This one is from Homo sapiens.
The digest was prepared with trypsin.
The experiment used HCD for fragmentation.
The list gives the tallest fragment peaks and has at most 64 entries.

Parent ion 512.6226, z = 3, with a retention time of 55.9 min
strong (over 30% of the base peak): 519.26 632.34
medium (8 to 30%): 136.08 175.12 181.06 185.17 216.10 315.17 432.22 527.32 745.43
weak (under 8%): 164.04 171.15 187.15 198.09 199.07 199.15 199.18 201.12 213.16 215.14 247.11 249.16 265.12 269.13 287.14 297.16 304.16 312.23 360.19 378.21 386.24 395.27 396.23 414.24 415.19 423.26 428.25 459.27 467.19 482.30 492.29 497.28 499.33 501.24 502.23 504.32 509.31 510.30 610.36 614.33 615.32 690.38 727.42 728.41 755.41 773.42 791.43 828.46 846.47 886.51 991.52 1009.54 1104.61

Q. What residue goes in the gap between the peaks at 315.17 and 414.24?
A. The spacing comes out at 99.07. That corresponds to valine (V), residue mass 99.07.

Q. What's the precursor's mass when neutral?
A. Neutral mass = 3 × (m/z − 1.00728) = 1534.846 Da.

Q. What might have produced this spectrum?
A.
1) SQVVLYTLLSQER (firm)

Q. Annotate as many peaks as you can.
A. 136.08 (immonium Y), 171.15 (int. VV-CO), 175.12 (y_1), 185.17 (int. VL-CO), 187.15 (int. TL-CO), 198.09 (b_2-H2O), 199.07 (b_2-NH3), 199.15 (int. VV), 201.12 (int. LS), 213.16 (int. VL), 215.14 (int. TL), 216.10 (b_2), 247.11 (int. YT-H2O), 265.12 (int. YT), 287.14 (y_2-NH3), 297.16 (b_3-H2O), 304.16 (y_2), 312.23 (int. VVL), 315.17 (b_3), 360.19 (int. LYT-H2O), 378.21 (int. LYT), 386.24 (a_4), 396.23 (b_4-H2O), 414.24 (b_4), 415.19 (y_3-NH3), 432.22 (y_3), 499.33 (a_5), 501.24 (y_4-H2O), 502.23 (y_4-NH3), 509.31 (b_5-H2O), 519.26 (y_4), 527.32 (b_5), 614.33 (y_5-H2O), 615.32 (y_5-NH3), 632.34 (y_5), 690.38 (b_6), 727.42 (y_6-H2O), 745.43 (y_6), 773.42 (b_7-H2O), 791.43 (b_7), 828.46 (y_7-H2O), 846.47 (y_7), 886.51 (b_8-H2O), 991.52 (y_8-H2O), 1009.54 (y_8), 1104.61 (y_9-H2O)

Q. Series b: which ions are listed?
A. b2, b3, b4, b5, b6 and b7.

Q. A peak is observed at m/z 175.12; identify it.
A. The ion observed at m/z 175.12 is y_1. It represents the last residue (R), charge 1+.

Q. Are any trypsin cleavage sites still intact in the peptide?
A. Zero missed sites.

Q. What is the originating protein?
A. DNA replication ATP-dependent helicase/nuclease DNA2 (DNA2, P51530), residues 312 to 324.